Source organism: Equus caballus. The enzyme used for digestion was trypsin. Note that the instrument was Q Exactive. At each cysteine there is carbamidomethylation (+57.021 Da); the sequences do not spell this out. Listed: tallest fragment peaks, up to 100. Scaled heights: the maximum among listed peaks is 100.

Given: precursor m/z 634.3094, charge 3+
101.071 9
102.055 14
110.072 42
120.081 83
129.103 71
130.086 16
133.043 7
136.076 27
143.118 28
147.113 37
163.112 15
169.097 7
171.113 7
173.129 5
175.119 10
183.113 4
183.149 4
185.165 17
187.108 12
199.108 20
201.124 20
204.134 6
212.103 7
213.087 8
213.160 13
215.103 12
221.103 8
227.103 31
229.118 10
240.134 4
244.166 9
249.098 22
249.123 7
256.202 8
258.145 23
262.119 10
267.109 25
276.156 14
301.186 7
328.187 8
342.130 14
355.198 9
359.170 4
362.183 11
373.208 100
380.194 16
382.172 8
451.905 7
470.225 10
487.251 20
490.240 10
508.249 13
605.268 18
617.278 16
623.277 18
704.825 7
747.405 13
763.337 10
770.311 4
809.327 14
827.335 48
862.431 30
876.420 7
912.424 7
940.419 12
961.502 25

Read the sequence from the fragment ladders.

At charge 3+, a precursor m/z of 634.3094 gives a neutral mass of 1899.906 Da.

Stepping through the y ions from the C-terminus, beginning from water plus a proton (19.018):
y1 147.113: +128.095 = K
y2 276.156: +129.043 = E
y3 373.208: +97.052 = P
y4 487.251: +114.043 = N
y6 747.405: +260.154 = a gap that may be F + L/I (this step gives no order)
y7 862.431: +115.026 = D
y8 961.502: +99.071 = V
From the final y ion to the full peptide (MH+): 939.41 = an open gap

The b series goes from the N-terminus, and its starting value is a proton (1.007):
b2 267.109: +266.102 = a gap that may be E + H (this step gives no order)
b3 380.194: +113.085 = L/I
b4 508.249: +128.055 = Q
b5 623.277: +115.028 = D
b6 770.311: +147.034 = M(+15.99)
b7 827.335: +57.024 = G
b8 940.419: +113.084 = L/I

Reading, N- to C-terminus: <gap 266.102>LQDM(+15.99)GLVD<gap 260.154>NPEK (unresolved stretches are given as masses). Any L could be I.

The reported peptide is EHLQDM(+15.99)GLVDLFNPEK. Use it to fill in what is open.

Gap 266.102 -> EH (266.102)
Gap 260.154 -> LF (260.152)
The peptide's calculated mass is 1899.904 Da.

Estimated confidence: 99%
Assigned peaks:
- immonium Q, 101.071
- a1, 102.055
- immonium H, 110.072
- immonium F, 120.081
- y1-H2O, 129.103
- y1-NH3, 130.086
- internal GL-CO, 143.118
- y1, 147.113
- internal GL, 171.113
- internal LV-CO, 185.165
- y3++, 187.108
- internal PE-CO, 199.108
- internal DL-CO, 201.124
- internal NP, 212.103
- internal LV, 213.160
- internal VD, 215.103
- internal PE, 227.103
- internal DL, 229.118
- b2-H2O, 249.098
- y2-H2O, 258.145
- internal FN, 262.119
- b2, 267.109
- y2, 276.156
- internal LVD, 328.187
- y3-H2O, 355.198
- internal FNP, 359.170
- b3-H2O, 362.183
- y3, 373.208
- b3, 380.194
- y4-NH3, 470.225
- y4, 487.251
- b4-H2O, 490.240
- b4, 508.249
- b5-H2O, 605.268
- b5, 623.277
- y6, 747.405
- b7-CH4SO, 763.337
- b6, 770.311
- b7-H2O, 809.327
- b7, 827.335
- y7, 862.431
- b8-CH4SO, 876.420
- a8, 912.424
- b8, 940.419
- y8, 961.502